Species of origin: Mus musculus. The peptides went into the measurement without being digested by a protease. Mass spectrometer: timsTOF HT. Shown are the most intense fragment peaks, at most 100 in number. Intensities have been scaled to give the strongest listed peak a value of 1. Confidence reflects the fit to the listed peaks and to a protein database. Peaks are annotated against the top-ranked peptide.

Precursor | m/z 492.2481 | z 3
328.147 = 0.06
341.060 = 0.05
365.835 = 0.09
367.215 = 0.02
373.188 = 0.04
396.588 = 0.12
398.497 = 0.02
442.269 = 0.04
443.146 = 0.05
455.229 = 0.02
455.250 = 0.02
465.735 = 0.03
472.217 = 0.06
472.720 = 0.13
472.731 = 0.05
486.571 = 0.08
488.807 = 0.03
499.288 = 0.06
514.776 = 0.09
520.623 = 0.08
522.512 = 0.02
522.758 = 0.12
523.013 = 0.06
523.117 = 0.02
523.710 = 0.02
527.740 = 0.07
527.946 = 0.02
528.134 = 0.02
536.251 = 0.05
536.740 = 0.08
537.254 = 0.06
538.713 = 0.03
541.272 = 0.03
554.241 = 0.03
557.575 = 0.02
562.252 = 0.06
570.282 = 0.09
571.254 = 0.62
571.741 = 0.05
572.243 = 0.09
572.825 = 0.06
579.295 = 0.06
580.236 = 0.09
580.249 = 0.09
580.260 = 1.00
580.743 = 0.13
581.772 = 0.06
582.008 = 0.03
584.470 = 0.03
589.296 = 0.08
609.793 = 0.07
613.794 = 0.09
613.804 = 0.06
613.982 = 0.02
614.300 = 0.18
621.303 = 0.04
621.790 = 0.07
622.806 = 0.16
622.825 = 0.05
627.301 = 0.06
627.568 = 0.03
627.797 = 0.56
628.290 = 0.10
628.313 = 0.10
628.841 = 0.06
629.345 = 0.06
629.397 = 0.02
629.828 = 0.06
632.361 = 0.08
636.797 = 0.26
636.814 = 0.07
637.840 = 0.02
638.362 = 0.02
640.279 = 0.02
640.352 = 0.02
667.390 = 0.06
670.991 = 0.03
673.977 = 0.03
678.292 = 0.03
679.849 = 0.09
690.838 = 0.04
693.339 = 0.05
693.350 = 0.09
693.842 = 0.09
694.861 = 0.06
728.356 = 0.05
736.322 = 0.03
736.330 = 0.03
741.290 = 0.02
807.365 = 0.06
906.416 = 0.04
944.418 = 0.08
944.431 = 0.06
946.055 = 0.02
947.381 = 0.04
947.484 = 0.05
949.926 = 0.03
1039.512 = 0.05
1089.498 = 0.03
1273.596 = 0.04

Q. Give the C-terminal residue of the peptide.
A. Alanine (A).

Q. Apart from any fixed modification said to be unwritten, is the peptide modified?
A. No modifications to list.

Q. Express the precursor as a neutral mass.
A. 1473.722 Da, which is the difference m/z − 1.00728 multiplied by 3.

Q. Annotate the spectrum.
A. y11^2 at 629.828 | b5 at 621.303 | b6 +D at 736.330 | b7 +A at 807.365 | b8 +H at 944.418 | b8^2 at 472.720 | b9^2 +Q at 536.740 | b10^2 +S at 580.260 | b11^2 +L at 636.797 | b12^2 +L at 693.350 | b9-H2O^2 at 527.740 | b10-H2O^2 at 571.254 | b10-NH3^2 at 571.741 | b11-H2O^2 at 627.797 | b11-NH3^2 at 628.290 | prec-NH3^3 at 486.571 | internal QSLL at 442.269

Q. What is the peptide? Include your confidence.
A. DTTFRDAHQSLLA
Estimated confidence: 0.99
Also possible: n/a

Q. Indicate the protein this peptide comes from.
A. Pyruvate carboxylase, mitochondrial (Pc, Q05920), residues 567 to 579 (shared; other genes: 1).

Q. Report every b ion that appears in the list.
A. b5, b6, b7, b8, b9, b10, b11 and b12.

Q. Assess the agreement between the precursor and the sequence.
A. The error is +0.9 ppm, given a calculated m/z of 492.2477.